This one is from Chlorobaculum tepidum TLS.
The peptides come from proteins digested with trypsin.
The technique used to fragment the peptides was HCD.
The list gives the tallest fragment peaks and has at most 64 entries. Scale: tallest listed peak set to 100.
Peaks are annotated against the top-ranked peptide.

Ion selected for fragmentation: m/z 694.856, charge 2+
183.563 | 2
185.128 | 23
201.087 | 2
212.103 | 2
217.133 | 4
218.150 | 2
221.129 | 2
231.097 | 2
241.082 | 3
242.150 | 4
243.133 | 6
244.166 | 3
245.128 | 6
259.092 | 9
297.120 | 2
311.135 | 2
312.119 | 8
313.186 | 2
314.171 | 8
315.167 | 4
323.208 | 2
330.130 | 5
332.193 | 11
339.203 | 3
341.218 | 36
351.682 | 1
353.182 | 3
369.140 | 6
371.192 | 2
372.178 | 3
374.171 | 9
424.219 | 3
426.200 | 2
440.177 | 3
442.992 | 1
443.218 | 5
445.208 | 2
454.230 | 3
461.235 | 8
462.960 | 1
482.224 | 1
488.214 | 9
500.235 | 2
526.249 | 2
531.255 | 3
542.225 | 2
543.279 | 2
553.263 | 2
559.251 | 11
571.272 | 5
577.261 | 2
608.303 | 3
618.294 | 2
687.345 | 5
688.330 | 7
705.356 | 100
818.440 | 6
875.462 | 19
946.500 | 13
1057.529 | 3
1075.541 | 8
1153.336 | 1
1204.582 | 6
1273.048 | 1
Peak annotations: 218.15 y2, 332.19 y3, 461.24 y4, 608.30 y5, 705.36 y6, 353.18 y6++, 818.44 y7, 875.46 y8, 946.50 y9, 1075.54 y10, 1204.58 y11, 185.13 b2, 314.17 b3, 443.22 b4, 571.27 b6, 1057.53 b10, 315.17 y3-NH3, 687.35 y6-H2O, 688.33 y6-NH3, 553.26 b6-H2O, 543.28 a6, 201.09 internal EA, 217.13 internal PF-CO, 231.10 internal EE-CO, 241.08 internal EE-H2O, 242.15 internal AGI, 243.13 internal LE, 245.13 internal PF, 259.09 internal EE, 312.12 internal EEA-H2O, 330.13 internal EEA, 339.20 internal AGIP, 371.19 internal EAGI, 372.18 internal LEE, 374.17 internal PFE, 488.21 internal PFEN, 559.25 internal PFENA
Putative peptide: ALEEAGIPFENAK
Confidence in the match: 99%
PTMs: none
Elemental formula: C62H97N15O21
Backbone bonds with an ion: 10 of 12
Species: Chlorobaculum tepidum
Observed mass: 1387.697 Da
Order not shown by the fragments: A1-L2, A12-K13